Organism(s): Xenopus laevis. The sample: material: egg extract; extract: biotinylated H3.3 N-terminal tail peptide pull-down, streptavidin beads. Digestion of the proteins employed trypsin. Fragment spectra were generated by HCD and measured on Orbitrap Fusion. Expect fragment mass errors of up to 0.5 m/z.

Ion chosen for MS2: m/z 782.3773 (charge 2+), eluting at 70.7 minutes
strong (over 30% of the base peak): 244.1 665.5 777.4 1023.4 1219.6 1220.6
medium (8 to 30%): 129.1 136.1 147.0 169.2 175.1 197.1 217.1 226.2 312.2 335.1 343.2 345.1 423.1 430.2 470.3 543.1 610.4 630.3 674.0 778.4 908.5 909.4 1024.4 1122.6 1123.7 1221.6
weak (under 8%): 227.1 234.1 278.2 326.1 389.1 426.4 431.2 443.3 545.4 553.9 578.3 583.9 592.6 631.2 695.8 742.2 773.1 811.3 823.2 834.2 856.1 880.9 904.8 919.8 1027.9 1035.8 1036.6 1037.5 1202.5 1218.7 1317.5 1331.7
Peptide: TDQPVDMFSLSPAR - firm
Modified residues: none | Elemental formula: C67H106N18O23S | Calculated monoisotopic mass: 1562.7399 Da | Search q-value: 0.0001 | Protein match: Ankyrin repeat and KH domain-containing protein 1 isoform X1 (LOC108710905, A0A1L8GXE6) | Protein positions: 1972-1985 | Taxon: Xenopus laevis | Measured neutral mass: 1562.740 Da | Order taken from the database: T1-D2, S9-L10, P12-A13
Peak assignments:
y1: 175.1
b2: 217.1
y3-NH3: 326.1
y3: 343.2
b3: 345.1
y7(2+): 389.1
y4: 430.2
y4 13C: 431.2
y11(2+): 610.4
y6: 630.3
y6 13C: 631.2
y12-H2O(2+): 665.5
y7: 777.4
y7 13C: 778.4
y8: 908.5
y8 13C: 909.4
y9: 1023.4
y9 13C: 1024.4
y10: 1122.6
y10 13C: 1123.7
y11-NH3: 1202.5
y11: 1219.6
y11 13C: 1220.6